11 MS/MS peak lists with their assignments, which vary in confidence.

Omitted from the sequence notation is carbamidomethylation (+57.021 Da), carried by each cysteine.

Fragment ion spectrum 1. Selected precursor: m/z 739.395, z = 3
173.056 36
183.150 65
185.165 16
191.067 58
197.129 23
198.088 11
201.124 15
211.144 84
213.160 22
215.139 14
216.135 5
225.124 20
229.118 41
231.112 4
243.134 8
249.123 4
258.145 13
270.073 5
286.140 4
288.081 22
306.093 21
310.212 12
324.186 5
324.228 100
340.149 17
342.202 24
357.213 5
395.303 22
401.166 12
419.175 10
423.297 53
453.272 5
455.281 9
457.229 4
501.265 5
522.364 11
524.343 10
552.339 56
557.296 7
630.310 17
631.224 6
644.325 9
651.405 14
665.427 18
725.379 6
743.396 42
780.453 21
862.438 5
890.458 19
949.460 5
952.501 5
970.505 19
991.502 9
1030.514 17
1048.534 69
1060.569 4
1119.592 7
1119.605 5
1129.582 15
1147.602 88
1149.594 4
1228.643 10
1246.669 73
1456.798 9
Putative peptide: SKGEELFTGVVPILVELDGDV
Certainty: fairly high, 85%
Other possibilities: another sequence or form - very low, 15%
Elemental formula: C100H162N22O34
Monoisotopic mass: 2215.1624 Da
Matched intensity: 16%
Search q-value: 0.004
Source protein: Green fluorescent protein (GFP, P42212)
Order not shown by the fragments: S1-K2, G3-L6, F7-G9, P12-V21
Interpreted peaks:
173.056 36 unassigned
183.150 65 unassigned
185.165 16 unassigned
191.067 58 unassigned
197.129 23 unassigned
198.088 11 unassigned
201.124 15 unassigned
211.144 84 unassigned
213.160 22 unassigned
215.139 14 unassigned
216.135 5 b2
225.124 20 unassigned
229.118 41 unassigned
231.112 4 unassigned
243.134 8 unassigned
249.123 4 unassigned
258.145 13 unassigned
270.073 5 unassigned
286.140 4 unassigned
288.081 22 unassigned
306.093 21 unassigned
310.212 12 unassigned
324.186 5 unassigned
324.228 100 unassigned
340.149 17 unassigned
342.202 24 unassigned
357.213 5 unassigned
395.303 22 unassigned
401.166 12 unassigned
419.175 10 unassigned
423.297 53 unassigned
453.272 5 unassigned
455.281 9 unassigned
457.229 4 unassigned
501.265 5 unassigned
522.364 11 unassigned
524.343 10 unassigned
552.339 56 unassigned
557.296 7 unassigned
630.310 17 unassigned
631.224 6 unassigned
644.325 9 b6
651.405 14 unassigned
665.427 18 unassigned
725.379 6 unassigned
743.396 42 unassigned
780.453 21 unassigned
862.438 5 unassigned
890.458 19 unassigned
949.460 5 b9
952.501 5 unassigned
970.505 19 unassigned
991.502 9 unassigned
1030.514 17 b10-H2O
1048.534 69 b10
1060.569 4 unassigned
1119.592 7 unassigned
1119.605 5 a11
1129.582 15 b11-H2O
1147.602 88 b11
1149.594 4 unassigned
1228.643 10 unassigned
1246.669 73 unassigned
1456.798 9 unassigned

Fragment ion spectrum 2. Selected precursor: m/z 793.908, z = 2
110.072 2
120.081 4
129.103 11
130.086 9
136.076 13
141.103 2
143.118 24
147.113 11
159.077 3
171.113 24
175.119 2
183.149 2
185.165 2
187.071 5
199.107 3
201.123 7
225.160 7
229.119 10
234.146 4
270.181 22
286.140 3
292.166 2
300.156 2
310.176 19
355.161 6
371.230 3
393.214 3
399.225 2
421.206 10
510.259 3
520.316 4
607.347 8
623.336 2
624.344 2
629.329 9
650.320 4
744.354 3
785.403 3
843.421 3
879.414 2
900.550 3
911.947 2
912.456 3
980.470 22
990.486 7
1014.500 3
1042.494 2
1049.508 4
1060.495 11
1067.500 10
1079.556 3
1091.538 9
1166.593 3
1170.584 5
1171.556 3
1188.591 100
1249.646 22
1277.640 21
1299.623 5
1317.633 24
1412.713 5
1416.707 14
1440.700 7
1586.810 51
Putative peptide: GIVEPTFVDSPLYK with a sodium ion in place of a proton (+21.982 Da); the site is not settled
Certainty: fairly high, 90%
Source protein: Malate dehydrogenase (BJF96_g5591, A0A2J8CJ05)
Interpreted peaks:
110.072 2 unassigned
120.081 4 F immonium
129.103 11 y1-H2O
130.086 9 y1-NH3
136.076 13 Y immonium
141.103 2 unassigned
143.118 24 a2
147.113 11 y1
159.077 3 unassigned
171.113 24 b2
175.119 2 unassigned
183.149 2 unassigned
185.165 2 unassigned
187.071 5 unassigned
199.107 3 internal PT
201.123 7 internal VE-CO
225.160 7 unassigned
229.119 10 internal VE
234.146 4 unassigned
270.181 22 b3
286.140 3 unassigned
292.166 2 y2-H2O
300.156 2 unassigned
310.176 19 y2
355.161 6 unassigned
371.230 3 a4
393.214 3 unassigned
399.225 2 b4
421.206 10 unassigned
510.259 3 unassigned
520.316 4 y4
607.347 8 y5
623.336 2 unassigned
624.344 2 unassigned
629.329 9 unassigned
650.320 4 y11-H2O 2+
744.354 3 y6
785.403 3 unassigned
843.421 3 y7
879.414 2 unassigned
900.550 3 unassigned
911.947 2 unassigned
912.456 3 unassigned
980.470 22 b9
990.486 7 y8
1014.500 3 unassigned
1042.494 2 unassigned
1049.508 4 unassigned
1060.495 11 unassigned
1067.500 10 b10
1079.556 3 unassigned
1091.538 9 y9
1166.593 3 unassigned
1170.584 5 y10-H2O
1171.556 3 y10-NH3
1188.591 100 y10
1249.646 22 a12
1277.640 21 b12
1299.623 5 y11-H2O
1317.633 24 y11
1412.713 5 a13
1416.707 14 y12
1440.700 7 b13
1586.810 51 precursor

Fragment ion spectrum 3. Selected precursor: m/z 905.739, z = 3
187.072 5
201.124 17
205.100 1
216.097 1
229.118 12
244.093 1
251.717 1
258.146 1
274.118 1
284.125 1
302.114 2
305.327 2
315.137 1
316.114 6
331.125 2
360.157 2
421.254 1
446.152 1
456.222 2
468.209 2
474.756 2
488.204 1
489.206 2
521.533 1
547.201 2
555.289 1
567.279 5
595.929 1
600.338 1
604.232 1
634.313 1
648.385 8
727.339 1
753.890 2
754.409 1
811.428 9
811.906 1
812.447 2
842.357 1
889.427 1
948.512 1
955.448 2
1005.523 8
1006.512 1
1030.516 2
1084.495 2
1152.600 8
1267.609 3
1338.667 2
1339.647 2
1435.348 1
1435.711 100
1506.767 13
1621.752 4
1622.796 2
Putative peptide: DLMTDSQ[+0.9840]DWWPADFGHYGGLFVR picked at isotope +1
Certainty: low, 60%
Other possibilities: DLMTDSQDWWPADFGHYGGLFVR picked at isotope +2 - very low, 30%
Source protein: Catalase-peroxidase (katG, A0A2J8CR15)
Interpreted peaks under the best match:
187.072 5 internal AD
201.124 17 a2
205.100 1 unassigned
216.097 1 unassigned
229.118 12 b2
244.093 1 unassigned
251.717 1 unassigned
258.146 1 unassigned
274.118 1 internal DW-CO
284.125 1 internal PAD
302.114 2 internal DW
305.327 2 unassigned
315.137 1 unassigned
316.114 6 unassigned
331.125 2 unassigned
360.157 2 b3
421.254 1 y3
446.152 1 unassigned
456.222 2 unassigned
468.209 2 unassigned
474.756 2 y8 2+
488.204 1 unassigned
489.206 2 unassigned
521.533 1 unassigned
547.201 2 unassigned
555.289 1 unassigned
567.279 5 unassigned
595.929 1 unassigned
600.338 1 unassigned
604.232 1 unassigned
634.313 1 y11 2+
648.385 8 y6
727.339 1 unassigned
753.890 2 unassigned
754.409 1 unassigned
811.428 9 unassigned
811.906 1 unassigned
812.447 2 unassigned
842.357 1 unassigned
889.427 1 unassigned
948.512 1 y8
955.448 2 unassigned
1005.523 8 y9
1006.512 1 unassigned
1030.516 2 unassigned
1084.495 2 unassigned
1152.600 8 y10
1267.609 3 y11
1338.667 2 y12
1339.647 2 unassigned
1435.348 1 unassigned
1435.711 100 y13
1506.767 13 unassigned
1621.752 4 unassigned
1622.796 2 unassigned

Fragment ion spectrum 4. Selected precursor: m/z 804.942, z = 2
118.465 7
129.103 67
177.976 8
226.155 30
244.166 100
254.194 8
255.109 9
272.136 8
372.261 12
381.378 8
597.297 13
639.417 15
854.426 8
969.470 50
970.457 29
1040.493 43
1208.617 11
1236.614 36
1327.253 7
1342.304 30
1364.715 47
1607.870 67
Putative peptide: DRPLDTGVDAPVKPK picked at isotope +1
Certainty: high, 99%
Elemental formula: C70H118N20O23
Monoisotopic mass: 1606.8679 Da
Matched intensity: 84%
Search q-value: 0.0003
Source protein: Plasma membrane ATPase (BJF96_g5017, A0A2J8C3N6)
Order not shown by the fragments: D1-R2, P3-D5, T6-V8, P11-V12, P14-K15
Interpreted peaks:
118.465 7 unassigned
129.103 67 y1-H2O
177.976 8 unassigned
226.155 30 y2-H2O
244.166 100 y2
254.194 8 unassigned
255.109 9 b2-NH3
272.136 8 b2
372.261 12 y3
381.378 8 unassigned
597.297 13 b5
639.417 15 y6
854.426 8 b8
969.470 50 b9
970.457 29 unassigned
1040.493 43 b10
1208.617 11 a12
1236.614 36 b12
1327.253 7 unassigned
1342.304 30 unassigned
1364.715 47 b13
1607.870 67 precursor

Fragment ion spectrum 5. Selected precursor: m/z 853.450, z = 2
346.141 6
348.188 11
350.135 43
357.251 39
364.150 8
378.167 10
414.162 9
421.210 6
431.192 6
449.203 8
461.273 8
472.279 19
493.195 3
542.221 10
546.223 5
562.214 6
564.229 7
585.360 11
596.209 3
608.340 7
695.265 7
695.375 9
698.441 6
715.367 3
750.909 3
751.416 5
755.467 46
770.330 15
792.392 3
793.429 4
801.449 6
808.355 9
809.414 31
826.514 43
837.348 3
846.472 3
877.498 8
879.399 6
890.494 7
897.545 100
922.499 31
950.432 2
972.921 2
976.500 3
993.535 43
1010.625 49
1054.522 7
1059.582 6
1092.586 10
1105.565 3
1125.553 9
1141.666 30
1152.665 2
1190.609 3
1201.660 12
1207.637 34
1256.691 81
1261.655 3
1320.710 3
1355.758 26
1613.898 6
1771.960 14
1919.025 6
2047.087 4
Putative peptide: GEYVDMIAAGILDPLK picked at isotope +1
Certainty: high, 99%
Elemental formula: C77H125N17O24S
Monoisotopic mass: 1703.8804 Da
Matched intensity: 57%
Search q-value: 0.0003
Order not shown by the fragments: G1-Y3, P14-K16
Interpreted peaks:
346.141 6 internal VDM
348.188 11 unassigned
350.135 43 b3
357.251 39 y3
364.150 8 unassigned
378.167 10 internal YVD
414.162 9 unassigned
421.210 6 a4
431.192 6 b4-H2O
449.203 8 b4
461.273 8 unassigned
472.279 19 y4
493.195 3 unassigned
542.221 10 unassigned
546.223 5 b5-H2O
562.214 6 unassigned
564.229 7 b5
585.360 11 y5
596.209 3 unassigned
608.340 7 unassigned
695.265 7 b6
695.375 9 unassigned
698.441 6 y6
715.367 3 unassigned
750.909 3 y14-H2O 2+
751.416 5 y14-H2O 2+ iso1
755.467 46 y7
770.330 15 unassigned
792.392 3 unassigned
793.429 4 unassigned
801.449 6 unassigned
808.355 9 b7
809.414 31 unassigned
826.514 43 unassigned
837.348 3 unassigned
846.472 3 unassigned
877.498 8 unassigned
879.399 6 b8
890.494 7 unassigned
897.545 100 y9
922.499 31 unassigned
950.432 2 b9
972.921 2 unassigned
976.500 3 unassigned
993.535 43 unassigned
1010.625 49 y10
1054.522 7 unassigned
1059.582 6 unassigned
1092.586 10 unassigned
1105.565 3 unassigned
1125.553 9 unassigned
1141.666 30 y11
1152.665 2 unassigned
1190.609 3 unassigned
1201.660 12 unassigned
1207.637 34 unassigned
1256.691 81 y12
1261.655 3 unassigned
1320.710 3 unassigned
1355.758 26 y13
1613.898 6 unassigned
1771.960 14 unassigned
1919.025 6 unassigned
2047.087 4 unassigned

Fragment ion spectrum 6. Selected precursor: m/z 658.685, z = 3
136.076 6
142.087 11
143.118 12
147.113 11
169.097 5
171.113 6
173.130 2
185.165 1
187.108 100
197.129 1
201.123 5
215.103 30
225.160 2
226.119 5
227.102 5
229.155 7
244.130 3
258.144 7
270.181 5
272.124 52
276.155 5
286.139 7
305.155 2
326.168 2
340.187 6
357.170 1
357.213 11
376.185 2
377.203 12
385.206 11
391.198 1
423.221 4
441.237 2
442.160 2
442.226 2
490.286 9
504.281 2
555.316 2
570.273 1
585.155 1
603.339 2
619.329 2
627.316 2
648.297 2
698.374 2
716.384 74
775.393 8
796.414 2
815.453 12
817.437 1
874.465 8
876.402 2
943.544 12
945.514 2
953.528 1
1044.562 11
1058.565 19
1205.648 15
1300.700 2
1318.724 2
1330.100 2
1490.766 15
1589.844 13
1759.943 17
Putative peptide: DVGLVGDLFDKVPELTEK
Certainty: high, 99%
Elemental formula: C89H144N20O30
Monoisotopic mass: 1973.0357 Da
Matched intensity: 83%
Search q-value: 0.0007
Order not shown by the fragments: D1-V2, G6-D7
Interpreted peaks:
136.076 6 unassigned
142.087 11 unassigned
143.118 12 internal GL-CO
147.113 11 y1
169.097 5 unassigned
171.113 6 internal GL
173.130 2 unassigned
185.165 1 unassigned
187.108 100 a2
197.129 1 internal VP
201.123 5 unassigned
215.103 30 b2
225.160 2 unassigned
226.119 5 unassigned
227.102 5 internal PE
229.155 7 unassigned
244.130 3 a3
258.144 7 y2-H2O
270.181 5 internal VGL
272.124 52 b3
276.155 5 y2
286.139 7 internal GDL
305.155 2 unassigned
326.168 2 internal VPE
340.187 6 internal PEL
357.170 1 unassigned
357.213 11 a4
376.185 2 internal DLF
377.203 12 y3
385.206 11 b4
391.198 1 internal FDK
423.221 4 unassigned
441.237 2 internal PELT
442.160 2 unassigned
442.226 2 unassigned
490.286 9 y4
504.281 2 internal LFDK
555.316 2 unassigned
570.273 1 internal PELTE
585.155 1 unassigned
603.339 2 unassigned
619.329 2 y5
627.316 2 unassigned
648.297 2 unassigned
698.374 2 y6-H2O
716.384 74 y6
775.393 8 unassigned
796.414 2 unassigned
815.453 12 y7
817.437 1 unassigned
874.465 8 unassigned
876.402 2 unassigned
943.544 12 y8
945.514 2 unassigned
953.528 1 unassigned
1044.562 11 unassigned
1058.565 19 y9
1205.648 15 y10
1300.700 2 y11-H2O
1318.724 2 y11
1330.100 2 unassigned
1490.766 15 y13
1589.844 13 y14
1759.943 17 y16

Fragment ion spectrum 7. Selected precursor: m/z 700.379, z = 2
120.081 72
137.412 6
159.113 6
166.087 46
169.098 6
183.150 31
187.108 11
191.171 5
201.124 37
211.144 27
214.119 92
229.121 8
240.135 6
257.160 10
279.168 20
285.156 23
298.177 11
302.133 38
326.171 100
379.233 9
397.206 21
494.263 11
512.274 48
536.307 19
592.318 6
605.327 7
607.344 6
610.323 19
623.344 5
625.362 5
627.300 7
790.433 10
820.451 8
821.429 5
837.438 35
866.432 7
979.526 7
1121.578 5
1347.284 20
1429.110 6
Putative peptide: GGVAPLDPISVDLF
Certainty: fairly high, 90%
Elemental formula: C65H102N14O20
Monoisotopic mass: 1398.7395 Da
Matched intensity: 67%
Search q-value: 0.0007
Order not shown by the fragments: G1-V3, P5-D7, P8-I9, S10-D12
Interpreted peaks:
120.081 72 F immonium
137.412 6 unassigned
159.113 6 unassigned
166.087 46 y1
169.098 6 unassigned
183.150 31 unassigned
187.108 11 unassigned
191.171 5 unassigned
201.124 37 unassigned
211.144 27 unassigned
214.119 92 b3
229.121 8 unassigned
240.135 6 unassigned
257.160 10 a4
279.168 20 y2
285.156 23 b4
298.177 11 internal PIS
302.133 38 internal SVD
326.171 100 internal PLD
379.233 9 unassigned
397.206 21 internal APLD
494.263 11 unassigned
512.274 48 internal PISVD
536.307 19 internal PLDPI
592.318 6 b7-H2O
605.327 7 unassigned
607.344 6 unassigned
610.323 19 b7
623.344 5 internal PLDPIS
625.362 5 unassigned
627.300 7 unassigned
790.433 10 y7
820.451 8 b9
821.429 5 unassigned
837.438 35 unassigned
866.432 7 unassigned
979.526 7 unassigned
1121.578 5 b12
1347.284 20 unassigned
1429.110 6 unassigned

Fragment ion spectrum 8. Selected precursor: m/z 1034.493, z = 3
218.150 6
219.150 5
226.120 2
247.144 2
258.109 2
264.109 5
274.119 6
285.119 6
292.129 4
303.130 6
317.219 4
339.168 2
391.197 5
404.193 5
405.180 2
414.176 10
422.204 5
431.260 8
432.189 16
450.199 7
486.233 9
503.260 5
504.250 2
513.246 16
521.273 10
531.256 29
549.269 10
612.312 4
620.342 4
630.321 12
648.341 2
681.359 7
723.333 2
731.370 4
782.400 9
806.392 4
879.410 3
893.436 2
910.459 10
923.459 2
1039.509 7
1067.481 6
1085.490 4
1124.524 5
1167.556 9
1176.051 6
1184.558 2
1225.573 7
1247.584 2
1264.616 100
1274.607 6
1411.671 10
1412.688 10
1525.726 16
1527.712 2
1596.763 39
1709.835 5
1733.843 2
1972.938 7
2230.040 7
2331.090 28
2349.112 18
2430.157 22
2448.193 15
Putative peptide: not identified

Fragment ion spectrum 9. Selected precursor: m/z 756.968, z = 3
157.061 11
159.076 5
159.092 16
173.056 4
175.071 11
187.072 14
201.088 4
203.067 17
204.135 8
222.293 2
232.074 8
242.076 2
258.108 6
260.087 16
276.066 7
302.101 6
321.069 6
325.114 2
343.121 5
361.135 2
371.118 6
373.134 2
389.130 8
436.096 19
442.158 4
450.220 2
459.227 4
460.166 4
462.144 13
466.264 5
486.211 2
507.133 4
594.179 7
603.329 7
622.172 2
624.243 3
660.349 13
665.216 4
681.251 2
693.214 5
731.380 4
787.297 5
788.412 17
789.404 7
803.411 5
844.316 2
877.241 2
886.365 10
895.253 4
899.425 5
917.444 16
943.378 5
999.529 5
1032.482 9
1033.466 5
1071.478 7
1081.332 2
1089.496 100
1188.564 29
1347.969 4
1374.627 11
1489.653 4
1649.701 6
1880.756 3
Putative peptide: unknown

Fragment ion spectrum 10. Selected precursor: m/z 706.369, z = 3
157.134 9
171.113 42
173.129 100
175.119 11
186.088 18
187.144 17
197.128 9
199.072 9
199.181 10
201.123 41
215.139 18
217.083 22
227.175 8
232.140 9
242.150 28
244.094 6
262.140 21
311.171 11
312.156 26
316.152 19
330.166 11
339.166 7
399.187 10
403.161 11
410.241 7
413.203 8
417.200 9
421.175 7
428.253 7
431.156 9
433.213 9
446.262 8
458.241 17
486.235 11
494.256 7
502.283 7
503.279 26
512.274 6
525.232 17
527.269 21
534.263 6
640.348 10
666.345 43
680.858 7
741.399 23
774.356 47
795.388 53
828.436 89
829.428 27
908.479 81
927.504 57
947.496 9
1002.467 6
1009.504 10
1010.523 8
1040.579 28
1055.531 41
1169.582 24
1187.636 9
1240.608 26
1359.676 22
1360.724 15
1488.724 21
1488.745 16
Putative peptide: TVDTLVEN[+0.9840]GFLVSTLSHAGR
Certainty: fairly high, 90%
Elemental formula: C92H149N25O32
Monoisotopic mass: 2116.0800 Da
Matched intensity: 39%
Order not shown by the fragments: T1-V2, L5-V6, N8-G9, S16-A18
Interpreted peaks:
157.134 9 unassigned
171.113 42 unassigned
173.129 100 a2
175.119 11 y1
186.088 18 unassigned
187.144 17 unassigned
197.128 9 unassigned
199.072 9 unassigned
199.181 10 unassigned
201.123 41 b2
215.139 18 unassigned
217.083 22 unassigned
227.175 8 unassigned
232.140 9 y2
242.150 28 unassigned
244.094 6 unassigned
262.140 21 unassigned
311.171 11 unassigned
312.156 26 internal DTL-H2O
316.152 19 b3
330.166 11 internal DTL
339.166 7 unassigned
399.187 10 b4-H2O
403.161 11 unassigned
410.241 7 unassigned
413.203 8 unassigned
417.200 9 b4
421.175 7 unassigned
428.253 7 unassigned
431.156 9 unassigned
433.213 9 unassigned
446.262 8 unassigned
458.241 17 unassigned
486.235 11 unassigned
494.256 7 unassigned
502.283 7 unassigned
503.279 26 unassigned
512.274 6 b5-H2O
525.232 17 unassigned
527.269 21 y5
534.263 6 unassigned
640.348 10 y6
666.345 43 unassigned
680.858 7 unassigned
741.399 23 y7
774.356 47 unassigned
795.388 53 unassigned
828.436 89 y8
829.428 27 unassigned
908.479 81 unassigned
927.504 57 y9
947.496 9 unassigned
1002.467 6 unassigned
1009.504 10 unassigned
1010.523 8 unassigned
1040.579 28 y10
1055.531 41 unassigned
1169.582 24 unassigned
1187.636 9 y11
1240.608 26 unassigned
1359.676 22 y13
1360.724 15 unassigned
1488.724 21 unassigned
1488.745 16 y14

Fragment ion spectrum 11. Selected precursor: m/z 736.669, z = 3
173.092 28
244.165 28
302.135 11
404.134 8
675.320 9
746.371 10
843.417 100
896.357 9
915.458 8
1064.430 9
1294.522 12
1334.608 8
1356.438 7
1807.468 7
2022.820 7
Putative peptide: TAEETAAEAPATEAPASGSEAPK, carrying a sodium ion in place of a proton (+21.982 Da) at an undetermined site
Certainty: low, 40%
Other possibilities: another sequence or form - low, 60%
Interpreted peaks:
173.092 28 b2
244.165 28 y2
302.135 11 b3
404.134 8 unassigned
675.320 9 y7
746.371 10 y8
843.417 100 y9
896.357 9 b9
915.458 8 unassigned
1064.430 9 b11
1294.522 12 b13
1334.608 8 unassigned
1356.438 7 unassigned
1807.468 7 unassigned
2022.820 7 unassigned

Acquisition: Sample organism: Verticillium dahliae JR2. Enzyme: trypsin. Spectrometer: Q Exactive HF. Peaks come from MaxQuant's processed lists, in which most multiply charged fragments are given as 1+.